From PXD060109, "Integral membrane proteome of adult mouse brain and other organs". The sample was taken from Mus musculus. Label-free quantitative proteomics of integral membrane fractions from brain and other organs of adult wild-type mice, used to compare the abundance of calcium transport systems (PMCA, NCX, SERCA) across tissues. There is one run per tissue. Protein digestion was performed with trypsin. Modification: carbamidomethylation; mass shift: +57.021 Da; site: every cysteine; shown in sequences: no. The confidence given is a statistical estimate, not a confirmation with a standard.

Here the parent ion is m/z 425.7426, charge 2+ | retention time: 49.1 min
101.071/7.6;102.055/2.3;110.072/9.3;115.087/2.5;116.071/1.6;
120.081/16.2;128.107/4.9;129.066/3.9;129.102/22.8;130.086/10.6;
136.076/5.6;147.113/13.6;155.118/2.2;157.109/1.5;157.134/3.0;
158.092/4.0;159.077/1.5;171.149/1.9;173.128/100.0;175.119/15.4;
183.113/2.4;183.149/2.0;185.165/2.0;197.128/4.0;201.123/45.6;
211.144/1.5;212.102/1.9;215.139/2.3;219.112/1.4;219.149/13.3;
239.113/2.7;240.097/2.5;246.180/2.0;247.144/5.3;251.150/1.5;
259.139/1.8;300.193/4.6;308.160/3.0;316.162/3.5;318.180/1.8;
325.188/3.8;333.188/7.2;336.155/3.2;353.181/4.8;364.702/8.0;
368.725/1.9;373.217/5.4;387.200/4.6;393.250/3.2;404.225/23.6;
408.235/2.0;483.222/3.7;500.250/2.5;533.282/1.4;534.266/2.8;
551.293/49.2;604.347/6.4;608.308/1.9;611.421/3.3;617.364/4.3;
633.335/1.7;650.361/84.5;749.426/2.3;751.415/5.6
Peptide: TVVFAGTR, secure
Modifications: none | Calculated monoisotopic mass: 849.4709 Da | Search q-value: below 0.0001 | Measured neutral mass: 849.471 Da | Residues the ladder does not order: G6-T7
Annotated peaks:
173.128 a2
650.361 y6
551.293 y5
201.123 b2
404.225 y4
120.081 immonium F
175.119 y1
219.149 int(VF-CO)
101.071 int(AG-CO)
333.188 y3
247.144 int(VF)
387.200 y4-NH3
300.193 b3
158.092 y1-NH3
129.066 int(AG)
316.162 y3-NH3
534.266 y5-NH3
183.113 b2-H2O
749.426 y7
259.139 y2-NH3
318.180 int(VFA)
633.335 y6-NH3
157.109 y1-H2O
159.077 int(GT)
533.282 y5-H2O
219.112 int(FA)